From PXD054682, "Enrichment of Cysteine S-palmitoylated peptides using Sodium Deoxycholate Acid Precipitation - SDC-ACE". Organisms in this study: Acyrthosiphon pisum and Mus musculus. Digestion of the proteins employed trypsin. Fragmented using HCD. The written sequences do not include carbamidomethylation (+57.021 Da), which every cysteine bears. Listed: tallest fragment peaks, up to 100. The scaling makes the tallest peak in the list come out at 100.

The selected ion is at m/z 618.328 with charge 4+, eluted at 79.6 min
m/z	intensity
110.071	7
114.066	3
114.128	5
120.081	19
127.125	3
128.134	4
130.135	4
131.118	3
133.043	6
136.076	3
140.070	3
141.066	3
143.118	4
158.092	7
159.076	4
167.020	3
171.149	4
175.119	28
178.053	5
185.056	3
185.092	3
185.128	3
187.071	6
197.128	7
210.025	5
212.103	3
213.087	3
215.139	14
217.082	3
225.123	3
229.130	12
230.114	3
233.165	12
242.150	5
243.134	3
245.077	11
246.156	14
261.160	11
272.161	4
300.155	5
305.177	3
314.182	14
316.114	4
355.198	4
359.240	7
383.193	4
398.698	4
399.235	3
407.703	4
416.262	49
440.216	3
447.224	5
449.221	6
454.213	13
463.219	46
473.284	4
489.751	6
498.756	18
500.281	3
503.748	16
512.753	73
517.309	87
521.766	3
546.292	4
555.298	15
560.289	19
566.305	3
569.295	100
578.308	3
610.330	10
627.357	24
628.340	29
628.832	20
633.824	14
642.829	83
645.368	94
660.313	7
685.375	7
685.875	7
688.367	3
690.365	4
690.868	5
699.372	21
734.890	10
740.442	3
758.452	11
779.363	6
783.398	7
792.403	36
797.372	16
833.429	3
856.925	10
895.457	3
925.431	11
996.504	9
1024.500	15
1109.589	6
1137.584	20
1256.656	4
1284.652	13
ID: ELCTRHQVLFIADEIQTGLAR
Conf.: 99%
Modifications: only the fixed ones
Matched intensity: 84%
Bond coverage: 17 of 20
Taxon: Mus musculus
Stretches of unproven order: E1-L2, C3-R5
Assignments:
- 110.071: immonium H
- 120.081: immonium F
- 133.043: immonium C(cam)
- 141.066: int(TG-H2O)
- 158.092: y1-NH3
- 159.076: int(TG)
- 175.119: y1
- 185.128: int(IA)
- 187.071: int(AD)
- 212.103: int(QT-H2O)
- 215.139: a2
- 217.082: int(DE-CO)
- 225.123: b2-H2O
- 229.130: y2-NH3
- 230.114: int(QT)
- 233.165: int(LF-CO)
- 242.150: int(IQ)
- 243.134: b2
- 245.077: int(DE)
- 246.156: y2
- 261.160: int(LF)
- 272.161: int(TGL)
- 300.155: int(IAD)
- 314.182: y6-H2O++
- 316.114: int(ADE)
- 359.240: y3
- 399.235: y4-NH3
- 416.262: y4
- 447.224: int(FIAD)
- 454.213: b7-H2O++
- 463.219: b7++
- 500.281: y5-NH3
- 503.748: b8-H2O++
- 512.753: b8++
- 517.309: y5
- 560.289: b9-H2O++
- 569.295: b9++
- 627.357: y6-H2O
- 628.340: y6-NH3
- 633.824: b10-H2O++
- 642.829: b10++
- 645.368: y6
- 660.313: b5
- 690.365: b11-H2O++
- 690.868: b11-H2O++ iso1
- 699.372: b11++
- 734.890: b12++
- 740.442: y7-H2O
- 758.452: y7
- 779.363: b6-H2O
- 783.398: b13-H2O++
- 792.403: b13++
- 797.372: b6
- 856.925: b14++
- 925.431: b7
- 996.504: a8
- 1024.500: b8
- 1109.589: a9
- 1137.584: b9
- 1256.656: a10
- 1284.652: b10